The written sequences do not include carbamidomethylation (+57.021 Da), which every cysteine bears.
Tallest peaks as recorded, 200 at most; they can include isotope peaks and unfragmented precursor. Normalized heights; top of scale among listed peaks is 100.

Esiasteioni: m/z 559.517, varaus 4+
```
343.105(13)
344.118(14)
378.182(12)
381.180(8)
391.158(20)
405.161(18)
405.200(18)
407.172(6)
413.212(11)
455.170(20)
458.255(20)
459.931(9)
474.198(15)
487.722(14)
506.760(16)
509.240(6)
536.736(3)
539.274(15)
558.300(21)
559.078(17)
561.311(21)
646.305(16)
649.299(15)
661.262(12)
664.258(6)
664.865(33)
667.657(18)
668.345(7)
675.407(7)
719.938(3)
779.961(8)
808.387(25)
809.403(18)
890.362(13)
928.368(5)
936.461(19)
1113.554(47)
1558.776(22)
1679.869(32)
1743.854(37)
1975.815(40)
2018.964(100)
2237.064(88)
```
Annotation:
413.212	y3
506.760	y8 2+
1113.554	y9
1558.776	y12
808.387	y13 2+
539.274	y13 3+
1743.854	y14
936.461	y15 2+
2018.964	y16
474.198	b4-H2O
890.362	b8-H2O
391.158	int(DFQ)
Candidates, best first:
  TDFQQGCAK(+86.04)TLYHSVHEK, toss-up

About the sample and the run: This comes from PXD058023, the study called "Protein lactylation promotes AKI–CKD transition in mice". Organism of origin: Mus musculus. Recorded for this sample: material: kidney. Proteins were cut into peptides with trypsin. Acquired on timsTOF Pro. Fragments with a clear isotope pattern were recalculated as singly charged ions.